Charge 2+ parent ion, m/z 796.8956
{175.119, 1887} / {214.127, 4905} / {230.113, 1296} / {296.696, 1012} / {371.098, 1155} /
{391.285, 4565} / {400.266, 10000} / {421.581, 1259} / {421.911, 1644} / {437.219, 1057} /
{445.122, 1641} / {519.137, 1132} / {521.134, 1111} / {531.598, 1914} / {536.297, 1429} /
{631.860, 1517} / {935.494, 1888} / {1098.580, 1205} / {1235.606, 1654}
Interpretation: TQQHYYEKDPKR
How sure: confident
Lower-ranked matches: none
Formula: C70H105N21O22
Theoretical neutral mass: 1591.7743 Da
Precursor mass error: +1.5 ppm
Bonds covered: 5 of 11
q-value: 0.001
Stretches of unproven order: T1-Q2, H4-Y5, Y6-D9, P10-K11
Annotated peaks:
* 175.119 = y1
* 400.266 = y3
* 935.494 = y7
* 1235.606 = y9
* 230.113 = b2

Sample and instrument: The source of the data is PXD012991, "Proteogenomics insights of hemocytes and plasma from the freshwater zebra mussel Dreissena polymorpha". Origin (species): Dreissena polymorpha. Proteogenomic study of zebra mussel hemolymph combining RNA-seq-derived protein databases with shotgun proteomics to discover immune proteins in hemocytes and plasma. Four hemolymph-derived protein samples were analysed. The digest was prepared with trypsin. The experiment used Q Exactive as its mass spectrometer.